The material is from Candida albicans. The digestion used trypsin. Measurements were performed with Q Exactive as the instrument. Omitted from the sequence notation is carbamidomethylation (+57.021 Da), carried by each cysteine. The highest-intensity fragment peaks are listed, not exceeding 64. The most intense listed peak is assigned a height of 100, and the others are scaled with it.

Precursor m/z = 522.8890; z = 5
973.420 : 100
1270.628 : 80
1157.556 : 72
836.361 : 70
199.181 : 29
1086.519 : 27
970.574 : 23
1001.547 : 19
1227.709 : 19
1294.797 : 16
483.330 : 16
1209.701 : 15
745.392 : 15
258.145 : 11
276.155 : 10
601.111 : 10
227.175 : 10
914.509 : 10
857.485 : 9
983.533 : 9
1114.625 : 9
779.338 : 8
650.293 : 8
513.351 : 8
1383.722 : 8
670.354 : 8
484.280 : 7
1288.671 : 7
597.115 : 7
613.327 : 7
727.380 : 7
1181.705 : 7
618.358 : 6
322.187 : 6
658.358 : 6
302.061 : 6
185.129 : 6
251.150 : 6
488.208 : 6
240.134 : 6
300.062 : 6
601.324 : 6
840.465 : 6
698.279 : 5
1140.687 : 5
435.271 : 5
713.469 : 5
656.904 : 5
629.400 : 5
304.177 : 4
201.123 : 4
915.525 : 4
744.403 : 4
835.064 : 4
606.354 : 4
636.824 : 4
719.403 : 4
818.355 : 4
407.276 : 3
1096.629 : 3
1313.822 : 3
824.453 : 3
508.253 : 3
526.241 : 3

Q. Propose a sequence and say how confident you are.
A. {"LLKQPKFDLGSLLALHGEGSTEEK": "99%"}

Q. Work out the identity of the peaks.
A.
276.155 y2
650.293 y6
779.338 y7
836.361 y8
973.420 y9
1086.519 y10
1157.556 y11
1270.628 y12
1383.722 y13
227.175 b2
483.330 b4
970.574 b8
1140.687 b10
1227.709 b11
258.145 y2-H2O
818.355 y8-H2O
1209.701 b11-H2O
199.181 a2
185.129 int(LA)
201.123 int(SL)
251.150 int(LH)
322.187 int(ALH)
435.271 int(LALH)
658.358 int(PKFDLG)

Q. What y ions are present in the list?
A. y2, y6, y7, y8, y9, y10, y11, y12 and y13.

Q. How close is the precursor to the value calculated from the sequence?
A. The calculated m/z equals 522.8886; accordingly, the error equals +0.8 ppm.